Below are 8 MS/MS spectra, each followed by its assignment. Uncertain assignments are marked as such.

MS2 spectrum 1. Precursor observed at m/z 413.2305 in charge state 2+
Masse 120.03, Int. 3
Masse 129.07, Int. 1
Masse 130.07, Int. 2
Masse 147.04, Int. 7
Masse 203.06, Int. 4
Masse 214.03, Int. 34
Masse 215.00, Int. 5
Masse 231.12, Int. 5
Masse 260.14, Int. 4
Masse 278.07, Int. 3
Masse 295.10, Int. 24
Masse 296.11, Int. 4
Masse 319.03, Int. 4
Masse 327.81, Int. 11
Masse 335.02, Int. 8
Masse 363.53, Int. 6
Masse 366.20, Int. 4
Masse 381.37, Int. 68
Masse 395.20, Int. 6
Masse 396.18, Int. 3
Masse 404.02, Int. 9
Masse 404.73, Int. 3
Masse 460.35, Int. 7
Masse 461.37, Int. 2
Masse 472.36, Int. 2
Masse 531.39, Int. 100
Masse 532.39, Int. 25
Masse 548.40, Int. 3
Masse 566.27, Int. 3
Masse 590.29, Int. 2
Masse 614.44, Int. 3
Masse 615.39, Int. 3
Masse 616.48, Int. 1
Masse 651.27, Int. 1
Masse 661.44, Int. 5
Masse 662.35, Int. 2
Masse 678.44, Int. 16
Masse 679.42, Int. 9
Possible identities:
* FM(ox)ASILK, 0.98
Modifications: oxidation on M2
Formula: C38H64N8O10S
Precursor error: -0.2 ppm
Bond coverage: 5 of 6
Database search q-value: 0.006
Marked peaks: 147.04 y1, 260.14 y2, 460.35 y4, 531.39 y5, 678.44 y6, 295.10 b2, 366.20 b3, 566.27 b5, 679.42 b6, 130.07 y1-NH3, 548.40 b5-H2O, 404.02 precursor-H2O++, 461.37 y4 isotope, 532.39 y5 isotope

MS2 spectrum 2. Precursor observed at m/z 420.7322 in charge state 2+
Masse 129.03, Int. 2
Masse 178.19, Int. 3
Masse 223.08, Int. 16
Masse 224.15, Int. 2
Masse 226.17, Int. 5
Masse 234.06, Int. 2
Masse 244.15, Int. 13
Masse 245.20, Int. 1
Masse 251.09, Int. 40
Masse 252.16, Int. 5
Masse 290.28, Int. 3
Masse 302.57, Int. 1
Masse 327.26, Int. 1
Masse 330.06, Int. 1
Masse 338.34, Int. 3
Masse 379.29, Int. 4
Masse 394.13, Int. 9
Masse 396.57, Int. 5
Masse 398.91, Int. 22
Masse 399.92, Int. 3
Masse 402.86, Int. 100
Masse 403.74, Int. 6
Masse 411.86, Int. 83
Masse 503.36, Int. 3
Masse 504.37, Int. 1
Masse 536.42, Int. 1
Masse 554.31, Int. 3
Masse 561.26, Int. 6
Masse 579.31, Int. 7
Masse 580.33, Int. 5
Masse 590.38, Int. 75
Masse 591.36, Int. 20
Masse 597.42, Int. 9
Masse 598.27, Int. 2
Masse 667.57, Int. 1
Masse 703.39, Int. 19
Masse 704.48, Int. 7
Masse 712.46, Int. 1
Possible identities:
* HLSASTPK, 0.95
Modifications: none
Formula: C36H61N11O12
Precursor error: -0.3 ppm
Bond coverage: 4 of 7
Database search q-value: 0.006
Marked peaks: 244.15 y2, 503.36 y5, 590.38 y6, 703.39 y7, 251.09 b2, 338.34 b3, 597.42 b6, 129.03 y1-H2O, 226.17 y2-H2O, 579.31 b6-H2O, 223.08 a2, 411.86 precursor-H2O++, 504.37 y5 isotope, 591.36 y6 isotope, 598.27 b6 isotope, 704.48 y7 isotope

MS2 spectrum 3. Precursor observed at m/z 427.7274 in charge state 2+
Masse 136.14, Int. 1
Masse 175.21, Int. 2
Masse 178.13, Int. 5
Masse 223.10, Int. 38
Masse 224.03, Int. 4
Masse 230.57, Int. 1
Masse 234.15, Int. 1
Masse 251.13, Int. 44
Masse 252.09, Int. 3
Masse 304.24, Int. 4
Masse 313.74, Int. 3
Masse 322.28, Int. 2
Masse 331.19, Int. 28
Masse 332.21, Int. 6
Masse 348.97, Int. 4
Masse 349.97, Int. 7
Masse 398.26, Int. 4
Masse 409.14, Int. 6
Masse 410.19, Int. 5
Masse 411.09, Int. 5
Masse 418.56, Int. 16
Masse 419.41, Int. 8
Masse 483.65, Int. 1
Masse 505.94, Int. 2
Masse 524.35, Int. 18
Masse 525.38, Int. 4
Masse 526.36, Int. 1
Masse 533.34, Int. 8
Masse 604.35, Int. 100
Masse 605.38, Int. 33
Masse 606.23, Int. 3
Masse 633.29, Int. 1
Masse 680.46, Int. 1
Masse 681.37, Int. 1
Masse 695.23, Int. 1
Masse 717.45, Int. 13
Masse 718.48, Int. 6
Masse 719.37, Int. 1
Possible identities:
* HIASDVGR, 0.99
Modifications: none
Formula: C35H59N13O12
Precursor error: -0.4 ppm
Bond coverage: 6 of 7
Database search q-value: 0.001
Marked peaks: 175.21 y1, 331.19 y3, 533.34 y5, 604.35 y6, 717.45 y7, 251.13 b2, 322.28 b3, 409.14 b4, 524.35 b5, 304.24 b3-H2O, 223.10 a2, 418.56 precursor-H2O++, 525.38 b5 isotope, 605.38 y6 isotope, 718.48 y7 isotope

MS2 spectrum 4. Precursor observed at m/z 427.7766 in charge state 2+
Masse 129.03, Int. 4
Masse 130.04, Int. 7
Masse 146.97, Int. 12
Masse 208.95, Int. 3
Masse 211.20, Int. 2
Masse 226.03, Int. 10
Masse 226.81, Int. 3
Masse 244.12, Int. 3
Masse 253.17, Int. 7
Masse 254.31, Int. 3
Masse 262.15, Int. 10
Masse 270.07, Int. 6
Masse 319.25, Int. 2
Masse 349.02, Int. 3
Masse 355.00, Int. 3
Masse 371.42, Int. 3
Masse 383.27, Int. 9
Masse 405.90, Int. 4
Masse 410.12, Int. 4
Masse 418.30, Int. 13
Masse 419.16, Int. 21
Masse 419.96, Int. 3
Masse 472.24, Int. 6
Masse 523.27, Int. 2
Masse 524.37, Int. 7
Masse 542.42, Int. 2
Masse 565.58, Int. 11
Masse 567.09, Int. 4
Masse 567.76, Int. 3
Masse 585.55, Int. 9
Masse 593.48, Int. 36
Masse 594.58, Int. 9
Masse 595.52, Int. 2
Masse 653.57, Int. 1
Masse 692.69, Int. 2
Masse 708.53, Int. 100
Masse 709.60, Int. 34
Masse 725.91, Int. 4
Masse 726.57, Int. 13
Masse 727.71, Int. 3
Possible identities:
* LRLPLDK, 0.70
Marked peaks: 146.97 y1, 262.15 y2, 472.24 y4, 585.55 y5, 371.42 y6++, 270.07 b2, 383.27 b3, 593.48 b5, 708.53 b6, 129.03 y1-H2O, 130.04 y1-NH3, 244.12 y2-H2O, 253.17 b2-NH3, 594.58 b5 isotope, 709.60 b6 isotope

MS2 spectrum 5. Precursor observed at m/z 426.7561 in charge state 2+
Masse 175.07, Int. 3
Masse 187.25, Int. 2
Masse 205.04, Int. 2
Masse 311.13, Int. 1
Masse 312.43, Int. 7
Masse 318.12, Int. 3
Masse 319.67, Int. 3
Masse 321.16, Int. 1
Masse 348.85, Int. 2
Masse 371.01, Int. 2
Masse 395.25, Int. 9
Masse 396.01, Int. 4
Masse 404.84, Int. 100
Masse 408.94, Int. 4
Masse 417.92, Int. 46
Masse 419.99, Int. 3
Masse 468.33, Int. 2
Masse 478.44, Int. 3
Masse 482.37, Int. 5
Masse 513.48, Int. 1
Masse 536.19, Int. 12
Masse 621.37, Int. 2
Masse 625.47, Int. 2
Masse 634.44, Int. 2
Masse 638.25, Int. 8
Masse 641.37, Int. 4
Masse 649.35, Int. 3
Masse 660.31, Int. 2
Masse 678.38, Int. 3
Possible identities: not identified

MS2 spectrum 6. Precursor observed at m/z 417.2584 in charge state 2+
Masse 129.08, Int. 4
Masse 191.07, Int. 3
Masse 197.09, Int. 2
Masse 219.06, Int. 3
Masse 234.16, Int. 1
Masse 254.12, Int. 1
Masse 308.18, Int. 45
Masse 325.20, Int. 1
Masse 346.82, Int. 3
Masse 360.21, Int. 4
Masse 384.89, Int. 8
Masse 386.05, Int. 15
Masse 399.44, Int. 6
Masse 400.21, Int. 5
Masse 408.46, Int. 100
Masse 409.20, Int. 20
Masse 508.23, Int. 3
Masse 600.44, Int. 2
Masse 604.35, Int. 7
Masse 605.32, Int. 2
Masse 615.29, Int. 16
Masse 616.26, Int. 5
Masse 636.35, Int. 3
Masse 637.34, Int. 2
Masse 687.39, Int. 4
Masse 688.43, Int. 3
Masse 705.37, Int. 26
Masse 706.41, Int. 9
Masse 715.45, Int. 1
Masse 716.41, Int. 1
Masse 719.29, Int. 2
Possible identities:
* KTASVLSK, 0.85
Modifications: none
Formula: C36H68N10O12
Precursor error: +0.5 ppm
Bond coverage: 3 of 7
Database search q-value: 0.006
Marked peaks: 234.16 y2, 604.35 y6, 705.37 y7, 600.44 b6, 129.08 y1-H2O, 360.21 a4, 408.46 precursor-H2O++, 409.20 precursor-NH3++, 605.32 y6 isotope, 706.41 y7 isotope

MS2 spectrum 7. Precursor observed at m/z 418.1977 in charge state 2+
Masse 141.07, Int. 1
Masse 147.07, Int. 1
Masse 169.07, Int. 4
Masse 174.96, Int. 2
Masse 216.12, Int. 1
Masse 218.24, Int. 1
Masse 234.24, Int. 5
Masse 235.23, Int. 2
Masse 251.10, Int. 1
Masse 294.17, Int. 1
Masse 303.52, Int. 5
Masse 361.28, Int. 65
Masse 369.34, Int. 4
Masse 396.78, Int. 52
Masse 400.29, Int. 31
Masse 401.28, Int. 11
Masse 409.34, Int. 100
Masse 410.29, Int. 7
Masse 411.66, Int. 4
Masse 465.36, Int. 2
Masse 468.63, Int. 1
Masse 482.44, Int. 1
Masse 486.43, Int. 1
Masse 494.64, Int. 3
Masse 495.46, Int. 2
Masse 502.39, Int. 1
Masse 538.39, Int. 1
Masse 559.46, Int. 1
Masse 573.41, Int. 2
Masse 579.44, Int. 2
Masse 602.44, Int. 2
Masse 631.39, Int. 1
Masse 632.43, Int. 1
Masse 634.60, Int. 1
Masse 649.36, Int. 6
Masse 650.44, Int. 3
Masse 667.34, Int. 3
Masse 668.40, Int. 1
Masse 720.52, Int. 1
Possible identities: not identified

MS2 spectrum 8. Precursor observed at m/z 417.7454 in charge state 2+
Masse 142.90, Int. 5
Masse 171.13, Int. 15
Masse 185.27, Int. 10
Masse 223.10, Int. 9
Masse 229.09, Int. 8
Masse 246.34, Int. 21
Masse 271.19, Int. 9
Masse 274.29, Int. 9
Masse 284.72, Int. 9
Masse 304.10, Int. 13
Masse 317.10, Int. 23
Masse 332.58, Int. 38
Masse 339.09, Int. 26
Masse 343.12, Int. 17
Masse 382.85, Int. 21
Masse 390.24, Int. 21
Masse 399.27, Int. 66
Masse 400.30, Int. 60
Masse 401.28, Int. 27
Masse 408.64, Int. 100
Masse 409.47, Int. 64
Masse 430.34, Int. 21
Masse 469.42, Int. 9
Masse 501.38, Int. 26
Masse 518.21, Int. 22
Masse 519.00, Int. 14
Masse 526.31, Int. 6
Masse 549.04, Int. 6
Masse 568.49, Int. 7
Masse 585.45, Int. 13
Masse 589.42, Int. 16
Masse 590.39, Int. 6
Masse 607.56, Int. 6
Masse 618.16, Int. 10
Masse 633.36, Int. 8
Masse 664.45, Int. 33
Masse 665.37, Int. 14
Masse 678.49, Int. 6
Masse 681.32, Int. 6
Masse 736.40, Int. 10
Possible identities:
* GIYALAAR, 0.85
Modifications: none
Formula: C38H63N11O10
Precursor error: +0.4 ppm
Bond coverage: 5 of 7
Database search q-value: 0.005
Marked peaks: 246.34 y2, 317.10 y3, 430.34 y4, 501.38 y5, 664.45 y6, 332.58 y6++, 171.13 b2, 518.21 b5, 589.42 b6, 229.09 y2-NH3, 408.64 precursor-H2O++, 590.39 b6 isotope, 665.37 y6 isotope

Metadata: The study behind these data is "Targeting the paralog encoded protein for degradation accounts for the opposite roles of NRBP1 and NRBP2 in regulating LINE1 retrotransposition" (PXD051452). The sample material stems from Homo sapiens. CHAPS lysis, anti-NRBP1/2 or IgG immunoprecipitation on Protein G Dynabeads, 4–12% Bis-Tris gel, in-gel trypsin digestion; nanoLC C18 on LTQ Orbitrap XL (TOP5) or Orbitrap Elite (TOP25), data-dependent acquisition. Proteins were proteolysed with trypsin. Fragment m/z values are accurate only to about 0.5.